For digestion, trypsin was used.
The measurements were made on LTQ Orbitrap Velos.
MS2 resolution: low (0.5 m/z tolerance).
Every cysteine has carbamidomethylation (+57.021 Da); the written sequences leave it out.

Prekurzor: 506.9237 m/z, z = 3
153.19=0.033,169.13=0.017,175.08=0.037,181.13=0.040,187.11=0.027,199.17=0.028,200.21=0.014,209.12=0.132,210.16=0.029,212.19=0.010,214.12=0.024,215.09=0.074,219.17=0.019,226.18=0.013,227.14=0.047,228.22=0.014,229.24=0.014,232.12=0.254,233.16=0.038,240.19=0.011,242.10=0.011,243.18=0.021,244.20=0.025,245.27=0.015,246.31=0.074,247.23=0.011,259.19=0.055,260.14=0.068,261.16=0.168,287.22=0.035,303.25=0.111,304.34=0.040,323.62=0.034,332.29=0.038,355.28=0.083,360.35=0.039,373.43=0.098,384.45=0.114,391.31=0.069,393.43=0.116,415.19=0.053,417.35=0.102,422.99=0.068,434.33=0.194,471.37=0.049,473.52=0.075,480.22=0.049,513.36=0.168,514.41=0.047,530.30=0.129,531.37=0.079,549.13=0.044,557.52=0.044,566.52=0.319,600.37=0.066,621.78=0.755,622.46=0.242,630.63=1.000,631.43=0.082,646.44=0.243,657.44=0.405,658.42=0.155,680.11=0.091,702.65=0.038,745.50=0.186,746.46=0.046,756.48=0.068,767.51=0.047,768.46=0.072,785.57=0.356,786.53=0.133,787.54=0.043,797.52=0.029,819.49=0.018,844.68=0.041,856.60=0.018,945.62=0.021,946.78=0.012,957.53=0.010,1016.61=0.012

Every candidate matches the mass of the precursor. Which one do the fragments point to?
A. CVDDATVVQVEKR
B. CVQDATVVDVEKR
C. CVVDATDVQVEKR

B - CVQDATVVDVEKR.

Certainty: 99%
Ion assignments: 175.08: y1 | 232.12: a2 | 260.14: b2 | 303.25: y2 | 373.43: y6^2 | 422.99: y7^2 | 473.52: y8^2 | 513.36: y4-H2O | 566.52: y10^2 | 630.63: y11^2 | 646.44: y5 | 680.11: y12^2 | 745.50: y6 | 746.46: y6 isotope | 844.68: y7 | 945.62: y8 | 946.78: y8 isotope | 1016.61: y9